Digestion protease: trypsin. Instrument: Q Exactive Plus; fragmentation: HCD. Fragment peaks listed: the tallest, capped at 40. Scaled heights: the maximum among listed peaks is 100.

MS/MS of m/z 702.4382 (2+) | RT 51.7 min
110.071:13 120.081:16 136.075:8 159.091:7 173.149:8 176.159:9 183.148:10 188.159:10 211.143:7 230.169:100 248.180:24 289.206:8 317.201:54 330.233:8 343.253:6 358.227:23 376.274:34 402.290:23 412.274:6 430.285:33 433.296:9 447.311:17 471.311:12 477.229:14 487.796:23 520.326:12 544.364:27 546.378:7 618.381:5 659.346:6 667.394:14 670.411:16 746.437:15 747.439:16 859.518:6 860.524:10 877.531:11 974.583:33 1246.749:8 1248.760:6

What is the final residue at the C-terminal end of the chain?
Lysine [K].

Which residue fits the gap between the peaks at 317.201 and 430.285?
The two peaks differ by 113.084; this matches leucine or isoleucine (L/I), residue mass 113.084.

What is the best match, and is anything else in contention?
1) [+229.1629]-SIPPLFSGK[+229.1629] (90%)

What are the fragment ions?
230.17: intact tag, 317.20: b1, 376.27: y1, 974.58: y7, 430.29: b2, 402.29: a2, 487.80: y7²⁺, 120.08: immonium F, 667.39: y4, 520.33: y3, 877.53: y6, 183.15: internal IP-CO, 433.30: y2, 289.21: a1, 211.14: internal IP, 412.27: b2-H2O, 859.52: y6-H2O

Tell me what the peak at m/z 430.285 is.
The ion observed at m/z 430.285 is b2. It represents the first 2 residues (SI), charge 1+.

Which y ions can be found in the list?
y1, y2, y3, y4, y6 and y7.